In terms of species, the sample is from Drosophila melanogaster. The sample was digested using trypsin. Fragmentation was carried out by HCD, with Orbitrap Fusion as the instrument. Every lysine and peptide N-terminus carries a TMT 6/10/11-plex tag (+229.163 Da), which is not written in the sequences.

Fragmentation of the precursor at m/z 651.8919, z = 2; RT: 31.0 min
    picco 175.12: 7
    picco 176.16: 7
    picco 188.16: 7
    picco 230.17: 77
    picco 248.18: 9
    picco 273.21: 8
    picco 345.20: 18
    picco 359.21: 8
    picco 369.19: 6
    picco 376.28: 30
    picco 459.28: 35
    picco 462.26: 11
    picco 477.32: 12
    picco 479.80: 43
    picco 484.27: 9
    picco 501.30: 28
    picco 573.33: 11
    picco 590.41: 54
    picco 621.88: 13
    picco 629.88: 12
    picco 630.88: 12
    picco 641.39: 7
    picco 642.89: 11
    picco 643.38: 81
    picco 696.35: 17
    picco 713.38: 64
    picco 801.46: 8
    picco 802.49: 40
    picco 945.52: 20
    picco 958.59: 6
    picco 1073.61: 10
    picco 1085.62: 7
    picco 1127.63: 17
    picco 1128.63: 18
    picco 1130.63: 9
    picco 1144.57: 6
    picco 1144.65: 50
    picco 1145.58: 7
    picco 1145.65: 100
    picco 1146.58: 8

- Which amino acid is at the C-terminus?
  Lysine (K).

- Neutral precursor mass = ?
  1301.769 Da. Working: subtract the proton mass 1.00728 from the m/z, then multiply by 2.

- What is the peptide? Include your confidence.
  DRPDLTK
Conf.: highly likely

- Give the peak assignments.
  y1 376.28, y2 477.32, y3 590.41, y5 802.49, y6 958.59, y6^2+ 479.80, b1 345.20, b2 501.30, b4 713.38, b2-17 484.27, b4-17 696.35, parent-18^2+ 642.89, parent-17^2+ 643.38, int RPD 369.19, intact tag 230.17

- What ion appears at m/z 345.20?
  Assignment for m/z 345.20: b1, i.e. the first residue (D), charge 1+.

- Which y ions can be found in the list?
  y1, y2, y3, y5 and y6.

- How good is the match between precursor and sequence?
  The calculated m/z comes out at 651.8927, for an error of -1.3 ppm.